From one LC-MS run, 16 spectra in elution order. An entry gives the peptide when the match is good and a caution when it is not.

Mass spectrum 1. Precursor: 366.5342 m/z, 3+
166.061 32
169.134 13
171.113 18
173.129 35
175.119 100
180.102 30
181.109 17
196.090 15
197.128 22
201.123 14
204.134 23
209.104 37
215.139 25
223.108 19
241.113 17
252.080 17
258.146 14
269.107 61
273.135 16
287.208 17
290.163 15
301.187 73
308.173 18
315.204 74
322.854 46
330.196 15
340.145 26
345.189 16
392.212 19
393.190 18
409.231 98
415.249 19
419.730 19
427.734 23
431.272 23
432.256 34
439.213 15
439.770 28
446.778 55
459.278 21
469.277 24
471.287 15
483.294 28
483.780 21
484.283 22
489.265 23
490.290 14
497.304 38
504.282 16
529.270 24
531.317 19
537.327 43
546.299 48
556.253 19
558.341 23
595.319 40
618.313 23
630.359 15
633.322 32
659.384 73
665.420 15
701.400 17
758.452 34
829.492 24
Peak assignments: {"659.384": "y5", "269.107": "b2", "546.299": "y4", "322.854": "y8+++", "758.452": "y6", "340.145": "b3", "829.492": "y7", "529.270": "y4-NH3", "431.272": "y3", "484.283": "y8++ iso1", "483.780": "y8++", "415.249": "y7++", "308.173": "int. HAV", "241.113": "a2", "330.196": "y5++", "439.213": "b4", "258.146": "y2-NH3"}
Best candidate: MHAVIDRQK
Assignment confidence: 99%
Alternative assignments: none close
Modifications: none
Observed mass: 1096.581 Da
Order not fixed by the main ion series: R7-K9

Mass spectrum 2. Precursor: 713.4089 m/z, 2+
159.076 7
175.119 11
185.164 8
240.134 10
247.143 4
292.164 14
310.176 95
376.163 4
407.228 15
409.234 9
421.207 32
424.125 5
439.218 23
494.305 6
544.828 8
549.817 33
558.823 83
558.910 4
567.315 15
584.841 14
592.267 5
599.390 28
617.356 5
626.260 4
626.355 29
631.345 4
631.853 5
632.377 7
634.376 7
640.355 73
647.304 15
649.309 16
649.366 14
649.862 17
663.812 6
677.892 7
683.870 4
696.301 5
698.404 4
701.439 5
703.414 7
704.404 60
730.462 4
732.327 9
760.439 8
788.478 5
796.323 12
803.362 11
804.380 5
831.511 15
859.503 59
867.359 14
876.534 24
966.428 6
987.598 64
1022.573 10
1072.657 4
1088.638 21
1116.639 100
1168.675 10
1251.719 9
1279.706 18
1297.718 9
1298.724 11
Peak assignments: {"1116.639": "b11", "310.176": "y2", "558.823": "b11++", "640.355": "b12++", "987.598": "b10", "704.404": "p-H2O++", "859.503": "b9", "549.817": "b11-H2O++", "421.207": "y3-H2O", "439.218": "y3", "1279.706": "b12", "567.315": "y4", "831.511": "a9", "584.841": "y10++", "292.164": "y2-H2O", "240.134": "b3-H2O", "1168.675": "y10", "760.439": "b8", "159.076": "b2", "677.892": "y12++", "632.377": "b6", "703.414": "b7", "634.376": "y11++", "494.305": "b10++", "631.345": "b12-H2O++"}
Best candidate: ASVGFK[Trimethyl]AGVKEYK
Assignment confidence: 85%
Alternative assignments: none close
Modifications: trimethylation on K6
Observed mass: 1424.803 Da
Order not fixed by the main ion series: G4-K6

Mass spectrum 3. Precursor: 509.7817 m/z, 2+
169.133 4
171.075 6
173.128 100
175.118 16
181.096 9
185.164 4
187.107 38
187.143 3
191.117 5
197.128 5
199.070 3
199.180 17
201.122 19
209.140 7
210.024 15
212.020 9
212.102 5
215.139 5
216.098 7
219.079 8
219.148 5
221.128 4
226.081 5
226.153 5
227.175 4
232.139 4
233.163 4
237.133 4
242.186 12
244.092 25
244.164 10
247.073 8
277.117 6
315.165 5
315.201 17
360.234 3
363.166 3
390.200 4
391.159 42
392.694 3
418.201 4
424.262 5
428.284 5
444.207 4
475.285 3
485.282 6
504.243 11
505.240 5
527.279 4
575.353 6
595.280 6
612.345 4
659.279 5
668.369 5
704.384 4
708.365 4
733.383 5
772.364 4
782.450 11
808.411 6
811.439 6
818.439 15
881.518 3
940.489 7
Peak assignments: {"173.128": "a2", "391.159": "int. NEF", "187.107": "y2", "201.122": "b2", "315.201": "y3", "818.439": "y7", "504.243": "int. INEF", "575.353": "y5", "428.284": "y4", "315.165": "b3", "444.207": "b4", "390.200": "int. EFL"}
Best candidate: SINEFLKPA
Assignment confidence: 99%
Alternative assignments: none close
Modifications: none
Observed mass: 1017.549 Da
Order not fixed by the main ion series: S1-I2, P8-A9

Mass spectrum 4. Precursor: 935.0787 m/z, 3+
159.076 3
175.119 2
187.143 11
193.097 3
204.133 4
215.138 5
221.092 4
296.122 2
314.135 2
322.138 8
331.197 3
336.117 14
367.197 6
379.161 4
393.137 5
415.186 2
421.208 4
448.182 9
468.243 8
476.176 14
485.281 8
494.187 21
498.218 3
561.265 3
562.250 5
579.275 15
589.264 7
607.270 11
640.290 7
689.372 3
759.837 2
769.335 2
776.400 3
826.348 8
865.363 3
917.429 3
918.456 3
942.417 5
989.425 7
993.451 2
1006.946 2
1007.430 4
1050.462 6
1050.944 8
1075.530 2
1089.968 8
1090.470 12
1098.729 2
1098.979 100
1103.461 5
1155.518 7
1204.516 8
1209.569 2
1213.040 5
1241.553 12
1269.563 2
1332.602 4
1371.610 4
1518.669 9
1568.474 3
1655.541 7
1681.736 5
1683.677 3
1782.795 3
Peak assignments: none made
Best candidate: not identified
Observed mass: 2802.214 Da

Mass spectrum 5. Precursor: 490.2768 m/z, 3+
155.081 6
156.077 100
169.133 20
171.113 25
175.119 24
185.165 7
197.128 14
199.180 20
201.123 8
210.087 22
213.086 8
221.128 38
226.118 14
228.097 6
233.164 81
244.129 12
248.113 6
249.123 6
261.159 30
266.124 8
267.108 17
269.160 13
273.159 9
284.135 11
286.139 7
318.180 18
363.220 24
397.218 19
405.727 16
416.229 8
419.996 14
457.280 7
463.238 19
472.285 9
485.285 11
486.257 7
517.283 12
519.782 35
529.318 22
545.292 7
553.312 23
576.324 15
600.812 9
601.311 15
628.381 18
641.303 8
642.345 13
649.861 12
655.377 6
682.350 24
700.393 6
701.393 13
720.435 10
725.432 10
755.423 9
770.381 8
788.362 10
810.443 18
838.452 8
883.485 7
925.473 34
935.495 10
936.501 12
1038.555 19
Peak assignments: {"156.077": "y1", "519.782": "y9++", "925.473": "y8", "171.113": "b2", "682.350": "y6", "553.312": "y5", "463.238": "y8++", "397.218": "y3", "1038.555": "y9", "318.180": "b3", "810.443": "y7", "267.108": "y2-NH3", "405.727": "y7++", "576.324": "y10++", "649.861": "y11++", "284.135": "y2", "266.124": "y2-H2O", "286.139": "int. EGV", "486.257": "int. IDKE"}
Best candidate: GLFIIDKEGVIQH
Assignment confidence: 99%
Alternative assignments: none close
Modifications: none
Observed mass: 1467.809 Da
Order not fixed by the main ion series: G1-L2, G9-V10

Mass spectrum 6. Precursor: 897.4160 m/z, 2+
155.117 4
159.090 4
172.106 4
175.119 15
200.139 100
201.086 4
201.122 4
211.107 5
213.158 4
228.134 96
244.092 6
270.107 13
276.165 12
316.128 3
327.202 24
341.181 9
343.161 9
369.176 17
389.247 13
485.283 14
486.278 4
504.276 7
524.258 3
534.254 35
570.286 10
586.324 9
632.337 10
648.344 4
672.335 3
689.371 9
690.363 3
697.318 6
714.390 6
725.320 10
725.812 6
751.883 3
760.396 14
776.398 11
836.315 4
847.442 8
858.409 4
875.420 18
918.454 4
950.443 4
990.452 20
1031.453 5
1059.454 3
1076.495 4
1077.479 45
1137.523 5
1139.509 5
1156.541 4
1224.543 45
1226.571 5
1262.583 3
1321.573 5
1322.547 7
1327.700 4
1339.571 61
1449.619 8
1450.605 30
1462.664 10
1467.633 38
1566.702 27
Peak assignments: {"200.139": "a2", "228.134": "b2", "1339.571": "y11", "1224.543": "y10", "1077.479": "y9", "1467.633": "y12", "1450.605": "y12-NH3", "1566.702": "y13", "327.202": "b3", "990.452": "y8", "875.420": "y7", "175.119": "y1", "760.396": "y6", "389.247": "y3", "276.165": "y2", "632.337": "y5", "570.286": "b5", "725.320": "y12-H2O++", "343.161": "int. VQD", "1449.619": "y12-H2O", "1322.547": "y11-NH3", "504.276": "y4", "244.092": "int. QD", "725.812": "y12-NH3++", "1321.573": "y11-H2O", "213.158": "int. LV"}
Best candidate: [Carbamidomethyl]-GLVQDFSDDQQDITR
Assignment confidence: 70%
Alternative assignments: none close
Observed mass: 1792.817 Da

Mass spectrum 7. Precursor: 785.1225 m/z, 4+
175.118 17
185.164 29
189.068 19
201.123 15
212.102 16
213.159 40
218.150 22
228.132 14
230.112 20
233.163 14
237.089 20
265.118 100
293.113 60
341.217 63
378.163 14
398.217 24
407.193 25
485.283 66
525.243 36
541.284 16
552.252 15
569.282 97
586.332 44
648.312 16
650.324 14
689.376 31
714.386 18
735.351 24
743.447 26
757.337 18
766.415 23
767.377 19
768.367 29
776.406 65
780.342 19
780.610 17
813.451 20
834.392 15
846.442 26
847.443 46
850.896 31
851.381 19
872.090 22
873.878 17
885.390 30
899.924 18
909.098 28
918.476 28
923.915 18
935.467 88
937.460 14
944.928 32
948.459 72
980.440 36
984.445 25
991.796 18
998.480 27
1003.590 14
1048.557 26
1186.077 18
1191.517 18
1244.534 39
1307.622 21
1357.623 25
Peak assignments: {"265.118": "a2", "935.467": "y9", "948.459": "y25+++", "293.113": "b2", "1048.557": "y10", "735.351": "y7", "218.150": "y2", "872.090": "y23+++", "1307.622": "y23++", "1186.077": "y21++", "648.312": "y6", "201.123": "y2-NH3", "650.324": "y12++"}
Best candidate: YETQNESEDIKEQLENHISISSVDEAK picked at isotope +2
Assignment confidence: 90%
Alternative assignments: none close
Modifications: none
Observed mass: 3136.461 Da (M+2 peak)
Order not fixed by the main ion series: Y1-E2, T3-Q4, N5-E6, S7-E15, N16-H17, S19-I20, S22-E25, A26-K27

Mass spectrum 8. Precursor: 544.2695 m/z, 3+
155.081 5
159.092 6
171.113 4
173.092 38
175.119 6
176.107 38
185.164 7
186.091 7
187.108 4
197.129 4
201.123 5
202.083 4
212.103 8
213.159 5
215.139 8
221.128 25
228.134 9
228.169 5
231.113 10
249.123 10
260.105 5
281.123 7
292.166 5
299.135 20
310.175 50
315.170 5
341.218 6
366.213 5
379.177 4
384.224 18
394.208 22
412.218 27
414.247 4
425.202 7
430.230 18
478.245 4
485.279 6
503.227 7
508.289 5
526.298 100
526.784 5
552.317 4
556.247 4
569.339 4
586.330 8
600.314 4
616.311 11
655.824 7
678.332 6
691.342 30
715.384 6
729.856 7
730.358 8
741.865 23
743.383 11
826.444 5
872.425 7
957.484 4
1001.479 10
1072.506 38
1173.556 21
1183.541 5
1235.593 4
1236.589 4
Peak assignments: {"310.175": "y2", "221.128": "a2", "741.865": "y12++", "231.113": "b2-H2O", "249.123": "b2", "655.824": "y10++", "425.202": "y3", "292.166": "a3", "526.784": "y8++", "556.247": "y4"}
Best candidate: FTAEELRNIMDYK picked at isotope +1
Assignment confidence: 99%
Alternative assignments: none close
Modifications: none
Observed mass: 1629.787 Da (M+1 peak)
Order not fixed by the main ion series: L6-I9, Y12-K13

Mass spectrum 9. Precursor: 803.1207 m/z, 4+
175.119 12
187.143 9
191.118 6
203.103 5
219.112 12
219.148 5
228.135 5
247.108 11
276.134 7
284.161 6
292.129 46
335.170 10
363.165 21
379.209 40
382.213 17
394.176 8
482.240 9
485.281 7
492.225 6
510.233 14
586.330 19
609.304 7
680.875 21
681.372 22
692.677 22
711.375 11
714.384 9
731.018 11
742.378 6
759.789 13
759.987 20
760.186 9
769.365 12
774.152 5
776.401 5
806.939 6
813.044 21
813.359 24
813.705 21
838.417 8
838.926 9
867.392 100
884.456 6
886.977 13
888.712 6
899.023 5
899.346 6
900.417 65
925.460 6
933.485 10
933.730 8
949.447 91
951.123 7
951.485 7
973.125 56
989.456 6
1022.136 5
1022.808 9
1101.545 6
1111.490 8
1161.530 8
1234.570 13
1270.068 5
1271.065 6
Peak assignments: {"867.392": "y22+++", "949.447": "y24+++", "900.417": "y23+++", "973.125": "y25+++", "292.129": "b3", "379.209": "y3", "692.677": "y18+++", "681.372": "y12++ iso1", "363.165": "b4", "680.875": "y12++", "813.044": "y21+++", "382.213": "y6++", "510.233": "b5", "175.119": "y1", "219.112": "int. FA", "769.365": "y20+++", "731.018": "y19+++", "335.170": "a4", "482.240": "a5", "838.926": "y15++ iso1", "838.417": "y15++", "394.176": "int. VYM", "609.304": "b6", "276.134": "int. GFA", "191.118": "int. FA-CO", "492.225": "b5-H2O", "1022.136": "y26+++"}
Best candidate: SGFAFVYMDDERDAEDAIQGLDRIDFGR picked at isotope +1
Assignment confidence: 98%
Alternative assignments: none close
Modifications: none
Observed mass: 3208.454 Da (M+1 peak)
Order not fixed by the main ion series: S1-G2, E11-D13, A14-D16, A17-D22, R23-D25, F26-G27

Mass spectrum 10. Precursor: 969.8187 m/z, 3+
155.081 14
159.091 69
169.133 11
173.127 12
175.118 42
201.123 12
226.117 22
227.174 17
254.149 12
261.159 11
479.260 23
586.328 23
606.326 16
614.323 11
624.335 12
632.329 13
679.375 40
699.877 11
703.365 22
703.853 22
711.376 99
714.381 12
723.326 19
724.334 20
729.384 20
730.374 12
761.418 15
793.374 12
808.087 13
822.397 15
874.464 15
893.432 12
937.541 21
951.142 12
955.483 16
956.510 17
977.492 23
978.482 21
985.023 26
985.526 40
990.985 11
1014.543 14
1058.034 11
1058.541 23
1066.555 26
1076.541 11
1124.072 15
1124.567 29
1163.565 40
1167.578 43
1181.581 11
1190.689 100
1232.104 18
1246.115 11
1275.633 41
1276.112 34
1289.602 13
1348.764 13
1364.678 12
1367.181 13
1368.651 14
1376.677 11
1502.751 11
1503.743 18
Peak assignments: {"159.091": "W immonium", "1167.578": "y21++", "175.118": "y1", "1275.633": "y23++", "985.526": "y18++ iso1", "1124.567": "y20++ iso1", "1066.555": "y19++", "985.023": "y18++", "1058.541": "y19-NH3++ iso1", "1232.104": "y22++", "956.510": "y17++", "1124.072": "y20++", "1368.651": "y24++", "1014.543": "y8", "1058.034": "y19-NH3++", "699.877": "y12++"}
Best candidate: GLWSESDYGSDVIVGVLDTGIWPERR picked at isotope +1
Assignment confidence: 90%
Alternative assignments: none close
Modifications: none
Observed mass: 2906.434 Da (M+1 peak)
Order not fixed by the main ion series: G1-L2, S10-V14, G15-D18, T19-R25

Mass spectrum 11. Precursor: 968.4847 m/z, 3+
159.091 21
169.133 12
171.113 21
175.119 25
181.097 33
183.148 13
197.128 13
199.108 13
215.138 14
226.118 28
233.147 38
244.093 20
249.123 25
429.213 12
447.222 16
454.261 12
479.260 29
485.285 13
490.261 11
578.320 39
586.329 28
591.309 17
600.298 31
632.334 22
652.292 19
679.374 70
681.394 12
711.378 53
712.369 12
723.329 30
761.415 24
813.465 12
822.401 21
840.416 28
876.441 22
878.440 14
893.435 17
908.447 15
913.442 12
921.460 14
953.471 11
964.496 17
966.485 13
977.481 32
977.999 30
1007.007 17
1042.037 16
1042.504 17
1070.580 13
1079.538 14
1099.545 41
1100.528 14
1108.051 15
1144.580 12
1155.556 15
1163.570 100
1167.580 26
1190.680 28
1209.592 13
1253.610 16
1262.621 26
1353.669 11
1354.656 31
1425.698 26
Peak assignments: {"1163.570": "b20++", "1099.545": "b19++", "578.320": "y5", "233.147": "y2", "600.298": "b5", "977.999": "b16++", "226.118": "b2-NH3", "1262.621": "b22++", "1167.580": "b10", "244.093": "int. GAD", "1253.610": "b22-H2O++", "447.222": "int. PTFT", "1042.037": "b18++", "215.138": "y2-H2O", "921.460": "b15++"}
Best candidate: NKEDLPDELIFHINYLGADQPTFTL
Assignment confidence: 90%
Alternative assignments: none close
Modifications: none
Observed mass: 2902.432 Da
Order not fixed by the main ion series: N1-L5, P6-I10, F11-Y15, G17-A18, P21-T22, T24-L25

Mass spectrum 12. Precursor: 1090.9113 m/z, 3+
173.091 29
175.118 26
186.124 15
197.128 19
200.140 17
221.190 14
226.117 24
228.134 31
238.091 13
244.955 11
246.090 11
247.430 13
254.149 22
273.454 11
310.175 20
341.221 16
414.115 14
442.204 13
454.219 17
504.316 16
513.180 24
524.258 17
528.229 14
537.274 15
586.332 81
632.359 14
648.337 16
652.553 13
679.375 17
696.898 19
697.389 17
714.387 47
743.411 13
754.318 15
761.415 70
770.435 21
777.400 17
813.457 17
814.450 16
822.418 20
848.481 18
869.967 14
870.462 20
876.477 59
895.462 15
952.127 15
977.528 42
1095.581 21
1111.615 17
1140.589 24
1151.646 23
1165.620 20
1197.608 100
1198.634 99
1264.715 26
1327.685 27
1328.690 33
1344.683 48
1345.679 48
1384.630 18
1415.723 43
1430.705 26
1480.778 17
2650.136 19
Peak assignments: {"1197.608": "y10", "761.415": "b7", "876.477": "y7", "1345.679": "y11 iso1", "1344.683": "y11", "1415.723": "y12", "977.528": "y8", "1264.715": "b12", "1140.589": "y9", "1151.646": "b11", "770.435": "b14++", "310.175": "y2", "822.418": "y14++", "870.462": "b16-NH3++ iso1", "696.898": "b13++", "1480.778": "b27++", "504.316": "int. PPPVL", "648.337": "b6", "869.967": "b16-NH3++", "743.411": "b7-H2O"}
Best candidate: FTDVGKLPPPVLQFSEVAFGYTPENLIYK picked at isotope +1
Assignment confidence: 99%
Alternative assignments: none close
Modifications: none
Observed mass: 3269.712 Da (M+1 peak)
Order not fixed by the main ion series: F1-K6, P8-V11, E16-V17, P23-I27, Y28-K29

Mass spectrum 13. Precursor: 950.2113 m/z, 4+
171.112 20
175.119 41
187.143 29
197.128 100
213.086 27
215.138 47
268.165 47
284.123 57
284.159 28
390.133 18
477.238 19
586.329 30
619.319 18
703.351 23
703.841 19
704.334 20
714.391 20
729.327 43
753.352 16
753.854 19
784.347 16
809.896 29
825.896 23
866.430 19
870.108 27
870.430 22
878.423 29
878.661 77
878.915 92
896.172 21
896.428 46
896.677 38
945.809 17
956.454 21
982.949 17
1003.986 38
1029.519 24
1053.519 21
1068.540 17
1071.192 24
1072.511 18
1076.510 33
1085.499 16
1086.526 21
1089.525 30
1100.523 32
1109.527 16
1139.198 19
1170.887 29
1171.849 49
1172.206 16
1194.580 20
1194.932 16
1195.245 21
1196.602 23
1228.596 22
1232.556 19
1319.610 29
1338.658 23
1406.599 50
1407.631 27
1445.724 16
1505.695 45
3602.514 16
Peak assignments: {"197.128": "b2-H2O", "284.123": "int. APD", "268.165": "b3-H2O", "215.138": "b2", "896.428": "y31++++ iso1", "1505.695": "y13", "729.327": "y6", "175.119": "y1", "1003.986": "y17++", "896.677": "y31++++ iso2", "1076.510": "y27+++", "1089.525": "b19++", "1319.610": "y11", "187.143": "a2", "809.896": "y14++", "1170.887": "y30+++", "870.108": "y22+++", "896.172": "y31++++", "956.454": "y8", "1053.519": "y18++", "1194.580": "y31+++", "753.854": "y13++ iso1", "477.238": "y4", "866.430": "y15++", "1232.556": "y10", "753.352": "y13++", "1085.499": "y9"}
Best candidate: ITAPDAPYDDEKMKDVFQLIVSSFENLHDQSSR picked at isotope +2
Assignment confidence: 98%
Alternative assignments: none close
Modifications: none
Observed mass: 3796.816 Da (M+2 peak)
Order not fixed by the main ion series: I1-T2, P4-A6, P7-E11, K12-D15, F17-Q18, V21-S22, N26-L27, H28-D29, Q30-S32

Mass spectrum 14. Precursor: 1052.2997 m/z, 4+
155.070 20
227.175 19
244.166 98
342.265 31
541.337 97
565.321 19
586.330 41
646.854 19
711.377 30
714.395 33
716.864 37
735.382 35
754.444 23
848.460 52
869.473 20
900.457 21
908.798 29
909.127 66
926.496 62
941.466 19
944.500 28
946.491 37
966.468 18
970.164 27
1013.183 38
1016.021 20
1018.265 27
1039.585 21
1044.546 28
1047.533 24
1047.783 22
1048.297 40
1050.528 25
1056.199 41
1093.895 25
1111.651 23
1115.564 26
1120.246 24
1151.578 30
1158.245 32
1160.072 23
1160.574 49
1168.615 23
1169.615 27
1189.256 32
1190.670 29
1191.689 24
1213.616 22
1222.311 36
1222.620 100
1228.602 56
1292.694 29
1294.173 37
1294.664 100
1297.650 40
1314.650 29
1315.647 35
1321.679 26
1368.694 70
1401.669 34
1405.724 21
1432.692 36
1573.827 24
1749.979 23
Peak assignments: {"1294.664": "b25++ iso1", "244.166": "y2", "541.337": "y5", "1368.694": "y13", "909.127": "b26+++ iso1", "926.496": "y9", "1228.602": "y23++", "848.460": "b8", "1160.574": "y22++ iso1", "1056.199": "b30+++", "1297.650": "y12", "1013.183": "b29+++", "1294.173": "b25++", "946.491": "b27+++", "1222.311": "y35+++", "735.382": "b7", "1189.256": "b34+++", "1151.578": "y11-NH3", "908.798": "b26+++", "1292.694": "b12", "1314.650": "y25++", "1169.615": "y11 iso1", "970.164": "b28+++", "1093.895": "b31+++", "1047.533": "p-H2O++++", "1168.615": "y11", "1160.072": "y22++", "1749.979": "b17", "754.444": "y7", "1047.783": "p-NH3++++", "900.457": "y26+++", "1039.585": "y10", "869.473": "y8", "646.854": "b12++", "565.321": "b11++", "227.175": "b2"}
Best candidate: ILENAGHLPLAYITATAHGLNDTAEHLAEELGDNVPSLPK picked at isotope +1
Assignment confidence: 98%
Alternative assignments: none close
Modifications: none
Observed mass: 4205.170 Da (M+1 peak)
Order not fixed by the main ion series: E3-A5, G6-H7, P9-A11, I13-T14, T16-A17, G19-E25, P36-L38, P39-K40

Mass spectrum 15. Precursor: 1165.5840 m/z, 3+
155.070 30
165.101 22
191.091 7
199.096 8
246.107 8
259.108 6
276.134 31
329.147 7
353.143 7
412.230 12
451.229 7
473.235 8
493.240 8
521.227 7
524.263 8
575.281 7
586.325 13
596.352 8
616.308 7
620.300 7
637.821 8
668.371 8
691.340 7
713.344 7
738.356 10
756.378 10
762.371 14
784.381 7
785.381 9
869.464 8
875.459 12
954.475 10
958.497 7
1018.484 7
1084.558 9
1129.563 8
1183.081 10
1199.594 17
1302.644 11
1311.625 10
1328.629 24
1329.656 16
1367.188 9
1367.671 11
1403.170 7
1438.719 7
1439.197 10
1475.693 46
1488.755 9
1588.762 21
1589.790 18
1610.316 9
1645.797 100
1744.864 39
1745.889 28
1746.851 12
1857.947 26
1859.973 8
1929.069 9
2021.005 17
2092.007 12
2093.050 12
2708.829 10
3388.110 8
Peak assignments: {"1645.797": "y14", "1475.693": "y12", "1744.864": "y15", "276.134": "b2", "1857.947": "y16", "1328.629": "y11", "1588.762": "y13", "2021.005": "y17", "1199.594": "y10", "762.371": "b8", "412.230": "y3", "875.459": "b9", "1311.625": "y11-NH3", "738.356": "y12++", "756.378": "y6", "1610.316": "y30++", "1084.558": "y9", "1367.188": "y24++", "596.352": "y5", "869.464": "y7", "246.107": "int. SSA", "493.240": "a5", "329.147": "int. QEA", "521.227": "b5", "620.300": "b6", "691.340": "b7", "259.108": "b2-NH3"}
Best candidate: FQSSAVAALQEAAEAYLVGLFEDTNLC[Carbamidomethyl]AIH[Carbamidomethyl]AK
Assignment confidence: 70%
Alternative assignments: none close
Observed mass: 3493.730 Da

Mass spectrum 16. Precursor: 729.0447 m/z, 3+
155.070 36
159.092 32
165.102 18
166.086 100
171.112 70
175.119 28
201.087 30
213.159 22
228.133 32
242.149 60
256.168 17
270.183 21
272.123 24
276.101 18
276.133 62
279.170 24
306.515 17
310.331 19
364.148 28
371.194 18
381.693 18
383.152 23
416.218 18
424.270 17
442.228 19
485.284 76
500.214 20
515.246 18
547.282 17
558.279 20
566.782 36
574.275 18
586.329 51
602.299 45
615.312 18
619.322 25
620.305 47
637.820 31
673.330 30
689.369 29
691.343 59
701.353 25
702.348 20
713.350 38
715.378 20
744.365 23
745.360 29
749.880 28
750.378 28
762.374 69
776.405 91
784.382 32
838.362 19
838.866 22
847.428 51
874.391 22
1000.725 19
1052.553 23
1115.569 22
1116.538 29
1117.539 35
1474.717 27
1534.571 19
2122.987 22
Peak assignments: {"166.086": "y1", "762.374": "b8", "276.133": "b2", "242.149": "int. AVA", "691.343": "b7", "620.305": "b6", "602.299": "b6-H2O", "673.330": "b7-H2O", "745.360": "b8-NH3", "364.148": "int. EAY", "1474.717": "b15", "279.170": "y2", "272.123": "int. EAA", "744.365": "b8-H2O", "270.183": "int. LVG", "442.228": "int. ALQE", "371.194": "int. LQE"}
Best candidate: FQSSAVAALQEAAEAYLVGLF
Assignment confidence: 90%
Alternative assignments: none close
Modifications: none
Observed mass: 2184.112 Da
Order not fixed by the main ion series: F1-Q2, S3-V6, L9-A15, Y16-G19

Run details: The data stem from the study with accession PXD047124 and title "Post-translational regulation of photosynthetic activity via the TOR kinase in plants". Sample: Nicotiana benthamiana. Agroinfiltrated leaves; biotin-labelled proteins enriched on streptavidin beads, or GFP-fusions immunoprecipitated with anti-GFP nanobody beads; on-bead or S-trap trypsin digestion; C18 nanoLC, Q Exactive Plus positive mode, top-10 DDA. Proteins were digested with trypsin. Fragmentation type: HCD.